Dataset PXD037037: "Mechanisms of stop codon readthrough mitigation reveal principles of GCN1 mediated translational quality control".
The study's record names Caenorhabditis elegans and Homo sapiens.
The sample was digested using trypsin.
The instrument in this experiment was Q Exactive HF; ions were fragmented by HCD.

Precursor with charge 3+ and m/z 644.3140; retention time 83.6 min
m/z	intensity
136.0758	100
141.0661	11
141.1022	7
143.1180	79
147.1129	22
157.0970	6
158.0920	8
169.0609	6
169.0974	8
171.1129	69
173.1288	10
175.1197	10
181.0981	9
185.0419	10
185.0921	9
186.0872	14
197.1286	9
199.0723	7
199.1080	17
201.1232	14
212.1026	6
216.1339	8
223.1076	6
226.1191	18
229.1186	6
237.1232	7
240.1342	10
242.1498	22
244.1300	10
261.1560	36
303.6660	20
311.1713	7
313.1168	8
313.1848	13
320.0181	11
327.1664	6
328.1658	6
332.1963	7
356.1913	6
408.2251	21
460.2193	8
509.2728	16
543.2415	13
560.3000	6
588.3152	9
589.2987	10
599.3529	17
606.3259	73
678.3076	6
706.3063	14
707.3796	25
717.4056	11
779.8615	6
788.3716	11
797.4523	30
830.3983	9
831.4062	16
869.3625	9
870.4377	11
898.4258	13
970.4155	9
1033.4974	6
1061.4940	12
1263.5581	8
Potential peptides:
#1 GLANPSKDDYYTPTFNK | 99%
Mods: none
Elemental formula: C87H127N21O29
Mass error: +4.8 ppm
Share of listed intensity explained: 70%
Bonds covered: 12 of 16
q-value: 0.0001
Source protein: NADH dehydrogenase [ubiquinone] 1 beta subcomplex subunit 6 (ndub-6, Q23597)
Organism: Caenorhabditis elegans
Neutral mass: 1929.920 Da
Stretches of unproven order: G1-L2, P5-K7
Fragment annotation: 136.0758 (Imm-Y) | 143.1180 (a2) | 606.3259 (y5) | 171.1129 (b2) | 261.1560 (y2) | 707.3796 (y6) | 242.1498 (b3) | 147.1129 (y1) | 408.2251 (y3) | 303.6660 (y5++) | 199.1080 (internal TP) | 509.2728 (y4) | 186.0872 (internal AN) | 706.3063 (internal PSKDDY) | 313.1848 (internal PSK) | 898.4258 (b9) | 543.2415 (internal PSKDD) | 1061.4940 (b10) | 870.4377 (y7) | 788.3716 (y13++) | 244.1300 (y2-NH3) | 589.2987 (y5-NH3) | 588.3152 (y5-H2O) | 181.0981 (internal TP-H2O) | 185.0921 (internal PS) | 1263.5581 (y10) | 158.0920 (internal AN-CO) | 460.2193 (internal PTFN) | 216.1339 (internal SK) | 779.8615 (y13-NH3++) | 157.0970 (internal PS-CO) | 212.1026 (internal NP) | 1033.4974 (y8) | 356.1913 (b4)